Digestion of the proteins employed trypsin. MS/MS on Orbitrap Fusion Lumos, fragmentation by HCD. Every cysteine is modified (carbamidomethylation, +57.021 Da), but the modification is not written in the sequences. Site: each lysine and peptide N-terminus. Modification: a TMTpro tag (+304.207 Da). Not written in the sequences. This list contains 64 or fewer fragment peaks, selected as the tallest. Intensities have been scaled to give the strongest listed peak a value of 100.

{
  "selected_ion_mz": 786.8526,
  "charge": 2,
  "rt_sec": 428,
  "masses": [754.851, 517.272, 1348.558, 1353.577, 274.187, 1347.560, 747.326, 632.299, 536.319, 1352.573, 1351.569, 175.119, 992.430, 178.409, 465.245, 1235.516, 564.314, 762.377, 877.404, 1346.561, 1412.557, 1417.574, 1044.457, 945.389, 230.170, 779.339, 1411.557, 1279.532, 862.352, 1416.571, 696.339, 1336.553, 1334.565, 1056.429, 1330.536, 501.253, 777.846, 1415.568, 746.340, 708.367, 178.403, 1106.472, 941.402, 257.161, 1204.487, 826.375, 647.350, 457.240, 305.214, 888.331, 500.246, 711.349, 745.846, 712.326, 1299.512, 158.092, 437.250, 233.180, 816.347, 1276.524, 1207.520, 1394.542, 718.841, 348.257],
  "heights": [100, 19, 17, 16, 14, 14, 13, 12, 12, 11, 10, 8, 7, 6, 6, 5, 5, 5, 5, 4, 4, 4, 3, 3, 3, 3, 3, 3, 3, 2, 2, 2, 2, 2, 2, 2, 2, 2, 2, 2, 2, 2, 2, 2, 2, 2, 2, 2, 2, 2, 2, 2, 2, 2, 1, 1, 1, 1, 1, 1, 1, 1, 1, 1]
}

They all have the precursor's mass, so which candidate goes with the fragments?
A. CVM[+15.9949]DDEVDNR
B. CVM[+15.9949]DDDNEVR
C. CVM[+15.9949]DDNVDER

(B)
b and y ions matched in the spectrum: 9 for A, 13 for B and 9 for C.

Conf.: 99%
Marked peaks: 754.851: prec-CH4SO 2+, 517.272: y4, 274.187: y2, 747.326: y6, 632.299: y5, 536.319: a2, 175.119: y1, 992.430: b6-CH4SO, 465.245: b1, 1235.516: b8-CH4SO, 564.314: b2, 762.377: b4-CH4SO, 877.404: b5-CH4SO, 1044.457: y9-CH4SO, 945.389: y8-CH4SO, 862.352: y7, 1056.429: b6, 777.846: prec-H2O 2+, 1106.472: b7-CH4SO, 941.402: b5, 257.161: y2-NH3, 826.375: b4, 647.350: b3-CH4SO, 305.214: intact tag, 500.246: y4-NH3, 711.349: b3, 1299.512: b8, 158.092: y1-NH3, 437.250: a1